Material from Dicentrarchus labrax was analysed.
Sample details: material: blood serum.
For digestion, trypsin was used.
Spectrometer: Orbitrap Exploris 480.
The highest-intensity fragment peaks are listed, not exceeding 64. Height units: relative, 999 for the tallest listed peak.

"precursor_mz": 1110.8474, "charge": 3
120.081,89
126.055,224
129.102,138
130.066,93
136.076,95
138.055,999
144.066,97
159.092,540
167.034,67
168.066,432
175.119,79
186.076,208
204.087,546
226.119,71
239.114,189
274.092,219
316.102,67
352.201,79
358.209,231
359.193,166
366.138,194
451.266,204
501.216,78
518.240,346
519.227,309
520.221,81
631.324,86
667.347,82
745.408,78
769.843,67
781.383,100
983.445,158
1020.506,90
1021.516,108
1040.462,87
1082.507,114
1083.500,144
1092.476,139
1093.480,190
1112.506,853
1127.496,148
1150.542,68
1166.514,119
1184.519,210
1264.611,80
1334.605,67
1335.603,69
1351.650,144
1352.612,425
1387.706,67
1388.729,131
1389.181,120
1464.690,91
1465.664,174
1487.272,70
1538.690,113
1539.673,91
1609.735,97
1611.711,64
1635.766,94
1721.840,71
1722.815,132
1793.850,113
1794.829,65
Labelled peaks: 120.081 [Imm-F]; 129.102 [y1-H2O]; 159.092 [Imm-W]; 226.119 [int(GPA)]; 239.114 [b2]; 352.201 [b3]; 358.209 [y3]; 451.266 [b4]; 501.216 [y4-NH3]; 518.240 [y4]; 631.324 [y5]; 667.347 [b6]; 769.843 [b15 2+]; 781.383 [b7]; 983.445 [b9]; 1040.462 [b10]; 1127.496 [b11]; 1166.514 [b12-H2O]; 1184.519 [b12]; 1334.605 [b14-H2O]; 1335.603 [b14-H2O isotope]; 1352.612 [b14]; 1464.690 [y12]; 1538.690 [b15]; 1609.735 [b16]
Putative IDs: {"HTIVSENSDGSGPAWASGLNSNEFELIC[+57.0215]PNK": 0.99}
PTMs: carbamidomethylation on C28; Cleavages seen: 16 of 30; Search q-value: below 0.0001; Observed mass: 3329.520 Da